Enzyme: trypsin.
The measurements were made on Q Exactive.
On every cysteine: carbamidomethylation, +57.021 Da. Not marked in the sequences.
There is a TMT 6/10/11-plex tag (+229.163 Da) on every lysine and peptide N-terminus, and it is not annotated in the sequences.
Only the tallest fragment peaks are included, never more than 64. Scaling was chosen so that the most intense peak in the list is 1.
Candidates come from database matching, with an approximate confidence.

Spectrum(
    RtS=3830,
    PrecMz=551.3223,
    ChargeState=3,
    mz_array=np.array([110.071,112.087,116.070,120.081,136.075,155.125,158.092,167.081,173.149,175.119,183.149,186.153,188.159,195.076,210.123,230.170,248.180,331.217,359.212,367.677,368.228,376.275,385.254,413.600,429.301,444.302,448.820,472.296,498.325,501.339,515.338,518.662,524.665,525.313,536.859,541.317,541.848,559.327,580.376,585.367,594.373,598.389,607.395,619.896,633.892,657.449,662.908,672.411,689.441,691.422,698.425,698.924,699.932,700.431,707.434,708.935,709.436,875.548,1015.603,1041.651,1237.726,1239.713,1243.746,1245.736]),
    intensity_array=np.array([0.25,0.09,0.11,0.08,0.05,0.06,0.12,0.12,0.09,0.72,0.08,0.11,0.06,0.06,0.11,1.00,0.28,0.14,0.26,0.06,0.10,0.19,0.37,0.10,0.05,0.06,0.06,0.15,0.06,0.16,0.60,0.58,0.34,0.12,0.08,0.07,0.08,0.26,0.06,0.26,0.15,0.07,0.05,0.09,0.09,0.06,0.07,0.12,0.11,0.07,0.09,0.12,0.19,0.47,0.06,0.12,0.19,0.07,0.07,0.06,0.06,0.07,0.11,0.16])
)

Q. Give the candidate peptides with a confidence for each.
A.
#1 ELSLKAS(ph)PLR (prob. 0.99)

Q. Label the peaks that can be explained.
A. 112.087 (R-NH3 immonium), 158.092 (y1-NH3), 175.119 (y1), 230.170 (tag ion), 331.217 (a1), 359.212 (b1), 368.228 (y3-NH3), 385.254 (y3), 429.301 (int. KA), 444.302 (a2), 472.296 (b2), 498.325 (y7-H3PO4²⁺), 515.338 (b5²⁺), 518.662 (precursor-H3PO4³⁺), 525.313 (y5-H3PO4), 541.317 (b3-H2O), 541.848 (b6-H2O²⁺), 559.327 (b3), 585.367 (b7-H3PO4²⁺), 598.389 (y9-H3PO4²⁺), 633.892 (b8-H3PO4²⁺), 672.411 (b4)

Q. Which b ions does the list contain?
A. b1, b2, b3, b4 and b5.

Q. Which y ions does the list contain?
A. y1 and y3.